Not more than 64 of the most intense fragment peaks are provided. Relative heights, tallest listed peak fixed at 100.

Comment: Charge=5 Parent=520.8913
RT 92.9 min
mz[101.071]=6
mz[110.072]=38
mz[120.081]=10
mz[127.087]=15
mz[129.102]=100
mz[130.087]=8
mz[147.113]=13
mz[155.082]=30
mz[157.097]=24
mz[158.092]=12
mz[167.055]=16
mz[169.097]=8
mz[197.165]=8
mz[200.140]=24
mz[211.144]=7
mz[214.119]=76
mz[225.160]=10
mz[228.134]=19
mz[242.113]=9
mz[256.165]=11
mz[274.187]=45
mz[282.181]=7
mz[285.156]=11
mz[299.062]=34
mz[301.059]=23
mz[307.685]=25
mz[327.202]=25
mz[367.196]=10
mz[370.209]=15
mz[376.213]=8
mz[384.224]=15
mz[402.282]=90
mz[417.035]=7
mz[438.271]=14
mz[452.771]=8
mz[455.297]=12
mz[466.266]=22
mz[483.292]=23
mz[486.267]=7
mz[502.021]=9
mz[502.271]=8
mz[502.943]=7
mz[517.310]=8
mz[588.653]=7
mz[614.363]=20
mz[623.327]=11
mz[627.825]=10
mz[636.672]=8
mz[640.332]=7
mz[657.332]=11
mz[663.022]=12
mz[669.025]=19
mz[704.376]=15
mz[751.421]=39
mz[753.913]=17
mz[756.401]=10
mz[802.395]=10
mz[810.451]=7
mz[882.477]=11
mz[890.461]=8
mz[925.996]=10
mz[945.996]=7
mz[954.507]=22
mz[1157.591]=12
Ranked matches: {"GVVNILPGSGSLVGQRLSDHPDVRK": "high, 99%"}
Elemental formula: C112H190N36O35; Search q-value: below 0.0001; Species: Mus musculus; Neutral mass: 2599.420 Da; Stretches of unproven order: G1-V2, G10-S11, G14-D19, V23-R24
What each peak is:
mz[101.071]=6 "immonium Q"
mz[110.072]=38 "immonium H"
mz[120.081]=10 "none"
mz[127.087]=15 "internal-PG-CO"
mz[129.102]=100 "a2+"
mz[130.087]=8 "y1-NH3+"
mz[147.113]=13 "y1+"
mz[155.082]=30 "internal-PG"
mz[157.097]=24 "b2+"
mz[158.092]=12 "none"
mz[167.055]=16 "none"
mz[169.097]=8 "none"
mz[197.165]=8 "none"
mz[200.140]=24 "internal-NI-CO"
mz[211.144]=7 "internal-LP"
mz[214.119]=76 "internal-VN"
mz[225.160]=10 "none"
mz[228.134]=19 "internal-NI"
mz[242.113]=9 "internal-PGS"
mz[256.165]=11 "b3+"
mz[274.187]=45 "none"
mz[282.181]=7 "none"
mz[285.156]=11 "internal-VGQ"
mz[299.062]=34 "none"
mz[301.059]=23 "none"
mz[307.685]=25 "y5++"
mz[327.202]=25 "internal-VNI"
mz[367.196]=10 "none"
mz[370.209]=15 "b4+"
mz[376.213]=8 "y6++"
mz[384.224]=15 "none"
mz[402.282]=90 "y3+"
mz[417.035]=7 "none"
mz[438.271]=14 "internal-NILP"
mz[452.771]=8 "none"
mz[455.297]=12 "a5+"
mz[466.266]=22 "b5-NH3+"
mz[483.292]=23 "b5+"
mz[486.267]=7 "none"
mz[502.021]=9 "none"
mz[502.271]=8 "none"
mz[502.943]=7 "y13+++"
mz[517.310]=8 "y4+"
mz[588.653]=7 "y16+++"
mz[614.363]=20 "y5+"
mz[623.327]=11 "none"
mz[627.825]=10 "none"
mz[636.672]=8 "y18+++"
mz[640.332]=7 "none"
mz[657.332]=11 "none"
mz[663.022]=12 "none"
mz[669.025]=19 "y19+++"
mz[704.376]=15 "y12++"
mz[751.421]=39 "y6+"
mz[753.913]=17 "y13++"
mz[756.401]=10 "none"
mz[802.395]=10 "none"
mz[810.451]=7 "y14++"
mz[882.477]=11 "y16++"
mz[890.461]=8 "none"
mz[925.996]=10 "y17++"
mz[945.996]=7 "y18-NH3++"
mz[954.507]=22 "y18++"
mz[1157.591]=12 "none"

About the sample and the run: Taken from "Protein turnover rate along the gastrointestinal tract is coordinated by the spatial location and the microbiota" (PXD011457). Sample source (organism): Mus musculus. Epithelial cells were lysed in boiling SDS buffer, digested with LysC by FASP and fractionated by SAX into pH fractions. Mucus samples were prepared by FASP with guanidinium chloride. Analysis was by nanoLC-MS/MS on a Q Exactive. Fragmentation by HCD.